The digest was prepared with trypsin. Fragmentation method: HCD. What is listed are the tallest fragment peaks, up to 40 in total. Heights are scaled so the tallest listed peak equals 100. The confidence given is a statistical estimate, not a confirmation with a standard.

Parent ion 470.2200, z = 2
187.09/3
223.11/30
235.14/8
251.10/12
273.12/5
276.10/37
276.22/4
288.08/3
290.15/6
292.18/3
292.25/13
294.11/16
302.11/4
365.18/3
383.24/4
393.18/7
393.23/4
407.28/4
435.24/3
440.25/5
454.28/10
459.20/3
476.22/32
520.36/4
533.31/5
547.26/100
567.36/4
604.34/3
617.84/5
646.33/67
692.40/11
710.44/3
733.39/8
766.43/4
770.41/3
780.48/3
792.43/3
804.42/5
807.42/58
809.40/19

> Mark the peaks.
y2 290.15
y3 476.22
y4 547.26
y5 646.33
y6 809.40
b2 294.11
b3 393.18
y2-NH3 273.12
y3-NH3 459.20
b2-H2O 276.10
a3 365.18
internal-WD 302.11

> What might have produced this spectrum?
[Carbamyl]-SYVAWDR - near certain

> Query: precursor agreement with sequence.
The calculated m/z equals 470.2196; accordingly, the error equals +0.9 ppm.

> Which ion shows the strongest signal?
You are looking at y4 at m/z 547.26, which corresponds to the last 4 residues (AWDR), charge 1+.